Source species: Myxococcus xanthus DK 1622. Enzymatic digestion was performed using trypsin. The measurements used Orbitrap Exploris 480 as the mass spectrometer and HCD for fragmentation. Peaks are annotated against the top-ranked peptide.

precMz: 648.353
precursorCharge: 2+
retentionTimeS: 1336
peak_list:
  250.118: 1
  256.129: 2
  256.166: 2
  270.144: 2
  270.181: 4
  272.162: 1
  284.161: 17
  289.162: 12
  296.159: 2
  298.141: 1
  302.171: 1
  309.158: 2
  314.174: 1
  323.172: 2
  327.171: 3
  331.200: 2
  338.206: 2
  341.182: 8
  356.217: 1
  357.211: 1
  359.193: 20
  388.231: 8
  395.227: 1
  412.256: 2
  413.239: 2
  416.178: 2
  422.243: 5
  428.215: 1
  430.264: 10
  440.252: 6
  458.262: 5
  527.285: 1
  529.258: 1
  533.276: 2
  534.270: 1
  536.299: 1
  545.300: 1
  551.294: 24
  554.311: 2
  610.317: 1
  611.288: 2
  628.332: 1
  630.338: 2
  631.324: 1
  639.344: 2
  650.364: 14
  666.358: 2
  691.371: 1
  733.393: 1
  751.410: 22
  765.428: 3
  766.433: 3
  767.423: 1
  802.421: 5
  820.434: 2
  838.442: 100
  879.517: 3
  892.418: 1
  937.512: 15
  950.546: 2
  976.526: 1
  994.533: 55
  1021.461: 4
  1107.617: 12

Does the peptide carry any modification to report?
No reportable modification.

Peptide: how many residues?
13 residues.

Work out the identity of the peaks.
289.162 (y(3)), 388.231 (y(4)), 551.294 (y(5)), 650.364 (y(6)), 751.410 (y(7)), 838.442 (y(8)), 937.512 (y(9)), 994.533 (y(10)), 1107.617 (y(11)), 554.311 (y(11)++), 302.171 (b(3)), 359.193 (b(4)), 458.262 (b(5)), 534.270 (y(5)-NH3), 733.393 (y(7)-H2O), 820.434 (y(8)-H2O), 976.526 (y(10)-H2O), 284.161 (b(3)-H2O), 341.182 (b(4)-H2O), 440.252 (b(5)-H2O), 527.285 (b(6)-H2O), 628.332 (b(7)-H2O), 331.200 (a(4)), 430.264 (a(5)), 639.344 (p-H2O++), 270.181 (int(LGV)), 272.162 (int(TLG)), 357.211 (int(LGVS))

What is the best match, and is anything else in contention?
STLGVSTVYVGGR, 99%